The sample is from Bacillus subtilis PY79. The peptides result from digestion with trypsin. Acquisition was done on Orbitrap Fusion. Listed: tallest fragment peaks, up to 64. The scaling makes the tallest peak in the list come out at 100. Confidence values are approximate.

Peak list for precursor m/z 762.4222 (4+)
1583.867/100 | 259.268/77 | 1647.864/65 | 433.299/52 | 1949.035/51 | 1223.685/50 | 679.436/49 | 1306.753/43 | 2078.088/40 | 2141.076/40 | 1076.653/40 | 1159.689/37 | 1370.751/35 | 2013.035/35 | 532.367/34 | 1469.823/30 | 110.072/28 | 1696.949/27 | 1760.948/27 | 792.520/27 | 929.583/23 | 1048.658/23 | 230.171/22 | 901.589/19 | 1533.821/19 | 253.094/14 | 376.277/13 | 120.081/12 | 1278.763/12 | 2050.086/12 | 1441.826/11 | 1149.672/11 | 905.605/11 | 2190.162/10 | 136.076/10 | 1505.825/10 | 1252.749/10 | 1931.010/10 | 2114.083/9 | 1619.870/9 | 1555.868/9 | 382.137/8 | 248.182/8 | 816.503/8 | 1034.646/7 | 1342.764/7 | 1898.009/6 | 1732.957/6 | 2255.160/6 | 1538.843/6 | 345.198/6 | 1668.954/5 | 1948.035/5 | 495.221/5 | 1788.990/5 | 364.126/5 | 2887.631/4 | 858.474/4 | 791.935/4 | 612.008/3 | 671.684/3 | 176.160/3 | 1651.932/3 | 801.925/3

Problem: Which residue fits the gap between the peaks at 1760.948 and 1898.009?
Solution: The spacing of 137.061 matches histidine (H), whose residue mass is 137.059.

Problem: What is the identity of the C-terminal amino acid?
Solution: The residue is lysine (K).

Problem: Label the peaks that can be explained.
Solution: y(1) 376.277 | y(2) 433.299 | y(3) 532.367 | y(4) 679.436 | y(5) 792.520 | y(6) 905.605 | y(7) 1034.646 | y(8) 1149.672 | b(1) 345.198 | b(4) 816.503 | b(5) 929.583 | b(6) 1076.653 | b(7) 1223.685 | b(8) 1370.751 | b(9) 1533.821 | b(10) 1647.864 | b(11) 1760.948 | b(12) 1898.009 | b(13) 2013.035 | b(13) 3+ 671.684 | b(15) 2255.160 | b(7)-CH4SO 1159.689 | b(8)-CH4SO 1306.753 | b(9)-CH4SO 1469.823 | b(10)-CH4SO 1583.867 | b(11)-CH4SO 1696.949 | b(13)-CH4SO 1949.035 | b(14)-CH4SO 2078.088 | a(5) 901.589 | a(6) 1048.658 | a(8) 1342.764 | a(9) 1505.825 | a(10) 1619.870 | a(11) 1732.957 | int(HD) 253.094 | int(HDE-H2O) 364.126 | int(HDE) 382.137 | int(IHDE) 495.221 | immonium H 110.072 | immonium F 120.081 | immonium Y 136.076 | tag ion 230.171

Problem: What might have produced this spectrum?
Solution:
- [+229.1629]-DK[+229.1629]GGIFM[+15.9949]FYNIHDELLFVGK[+229.1629] (99%)

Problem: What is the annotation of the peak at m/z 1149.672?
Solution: You are looking at y(8) at m/z 1149.672, which corresponds to the last 8 residues (DELLFVGK), charge 1+.

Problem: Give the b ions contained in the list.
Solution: b1, b4, b5, b6, b7, b8, b9, b10, b11, b12, b13 and b15.

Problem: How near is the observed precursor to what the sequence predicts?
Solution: Calculated m/z: 762.4224; error: -0.3 ppm.

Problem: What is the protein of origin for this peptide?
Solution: Uncharacterized protein YurQ (yurQ, O32158), residues 42 to 61.